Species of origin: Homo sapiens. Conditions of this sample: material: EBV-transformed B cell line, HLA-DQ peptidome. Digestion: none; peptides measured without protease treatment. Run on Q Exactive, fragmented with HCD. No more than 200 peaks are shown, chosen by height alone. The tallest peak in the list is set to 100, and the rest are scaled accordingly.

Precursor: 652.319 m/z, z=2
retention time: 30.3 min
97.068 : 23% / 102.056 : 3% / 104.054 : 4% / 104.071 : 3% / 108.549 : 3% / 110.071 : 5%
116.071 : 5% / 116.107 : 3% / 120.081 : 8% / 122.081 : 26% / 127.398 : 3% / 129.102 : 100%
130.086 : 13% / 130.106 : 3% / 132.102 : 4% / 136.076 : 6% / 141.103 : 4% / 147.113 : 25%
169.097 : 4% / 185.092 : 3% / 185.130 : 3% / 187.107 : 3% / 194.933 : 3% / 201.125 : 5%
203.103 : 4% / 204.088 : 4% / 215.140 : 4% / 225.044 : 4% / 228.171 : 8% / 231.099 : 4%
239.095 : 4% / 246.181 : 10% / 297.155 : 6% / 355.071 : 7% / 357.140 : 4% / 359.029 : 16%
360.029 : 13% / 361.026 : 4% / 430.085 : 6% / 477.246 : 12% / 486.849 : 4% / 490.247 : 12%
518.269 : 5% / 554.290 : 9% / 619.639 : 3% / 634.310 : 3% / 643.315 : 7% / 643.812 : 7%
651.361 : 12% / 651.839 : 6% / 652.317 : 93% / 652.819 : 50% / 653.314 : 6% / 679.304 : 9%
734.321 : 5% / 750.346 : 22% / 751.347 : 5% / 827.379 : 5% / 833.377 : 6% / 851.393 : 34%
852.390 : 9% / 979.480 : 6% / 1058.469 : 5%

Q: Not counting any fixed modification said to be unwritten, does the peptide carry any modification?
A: The answer is yes: cyclisation to pyroglutamate on the N-terminus.

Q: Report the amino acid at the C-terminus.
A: Lysine [K].

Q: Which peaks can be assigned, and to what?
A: 147.113 -> y1 +K; 246.181 -> y2 +V; 477.246 -> y5 +CGA; 679.304 -> y7 +SD; 750.346 -> y8 +A; 851.393 -> y9 +T; 979.480 -> y10 +K; 490.247 -> y10++; 554.290 -> b5; 827.379 -> b8 +ASD; 1058.469 -> b11 +CGA; 129.102 -> y1-H2O; 130.086 -> y1-NH3; 228.171 -> y2-H2O; 833.377 -> y9-H2O; 297.155 -> a3; 643.315 -> p-H2O++; 643.812 -> p-NH3++; 652.317 -> p++; 130.106 -> y1-H2O iso1; 652.819 -> p++ iso1; 751.347 -> y8 iso1; 852.390 -> y9 iso1

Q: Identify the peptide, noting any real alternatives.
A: (pyro)-QNVKTASDCGAVK
Certainty: firm
Other candidates: none in contention

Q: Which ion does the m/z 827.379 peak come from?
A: m/z: 827.379 | Ion: b8 | Description: the first 8 residues (QNVKTASD), charge 1+

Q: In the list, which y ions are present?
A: y1, y2, y5, y7, y8, y9 and y10.